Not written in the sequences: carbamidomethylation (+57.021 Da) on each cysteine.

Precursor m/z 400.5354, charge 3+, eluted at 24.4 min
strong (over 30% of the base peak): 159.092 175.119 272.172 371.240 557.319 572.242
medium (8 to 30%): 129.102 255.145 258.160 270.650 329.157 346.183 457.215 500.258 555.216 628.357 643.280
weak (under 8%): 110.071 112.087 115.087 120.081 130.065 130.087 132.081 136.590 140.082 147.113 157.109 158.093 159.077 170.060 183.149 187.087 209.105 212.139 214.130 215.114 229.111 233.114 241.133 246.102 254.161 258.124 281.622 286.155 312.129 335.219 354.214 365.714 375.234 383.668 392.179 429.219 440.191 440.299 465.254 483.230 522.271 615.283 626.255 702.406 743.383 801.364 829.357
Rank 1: RGDQDAWVPR
Confidence in the match: secure, 99%
Lower-ranked matches: nothing close
Modified residues: none | Elemental formula: C51H78N18O16 | Monoisotopic mass: 1198.5843 Da | Precursor error: +0.0 ppm | Intensity explained: 80% | Bonds covered: 8 of 9 | Observed mass: 1198.584 Da | Stretches of unproven order: R1-G2
Assignments: imm. R-NH3 (112.09) | y2++ (136.59) | y1-H2O (157.11) | y1-NH3 (158.09) | imm. W (159.09) | y1 (175.12) | b2 (214.13) | b4++ (229.11) | y2-H2O (254.16) | y2-NH3 (255.15) | int. AW (258.12) | int. WV-CO (258.16) | y4-NH3++ (270.65) | y2 (272.17) | int. WV (286.16) | b3-NH3 (312.13) | b3 (329.16) | y3-NH3 (354.21) | y3 (371.24) | a4 (429.22) | b4-NH3 (440.19) | b4 (457.22) | b5-NH3 (555.22) | y4 (557.32) | b5 (572.24) | a6 (615.28) | b6-NH3 (626.26) | y5 (628.36) | b6 (643.28) | y6 (743.38) | a7 (801.36) | b7 (829.36)

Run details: Sample conditions: run type: standard. How were the ions fragmented? By HCD. Sample: chemically synthesised peptides.